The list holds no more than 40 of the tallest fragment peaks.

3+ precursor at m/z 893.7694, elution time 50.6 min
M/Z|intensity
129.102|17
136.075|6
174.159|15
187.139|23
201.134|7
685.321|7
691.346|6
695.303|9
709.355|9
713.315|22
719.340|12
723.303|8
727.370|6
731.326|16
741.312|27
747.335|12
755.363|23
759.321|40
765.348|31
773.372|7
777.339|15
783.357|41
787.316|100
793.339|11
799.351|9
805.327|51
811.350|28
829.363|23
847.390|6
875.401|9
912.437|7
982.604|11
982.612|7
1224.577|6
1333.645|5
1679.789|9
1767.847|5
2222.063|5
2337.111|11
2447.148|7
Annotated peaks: 799.351 (y_7) | 912.437 (y_8 +L) | 1333.645 (y_12) | 2337.111 (y_20) | 129.102 (y_1-H2O) | 2447.148 (y_21-H2O) | 1224.577 (y_21-NH3^2) | 136.075 (imm Y)
Likeliest peptide: TLQDENYQQLLHNGILGYETSDK
Estimated probability: 0.60
Not ruled out: -
Precursor neutral mass: 2678.286 Da

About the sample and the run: The peptides result from digestion with trypsin.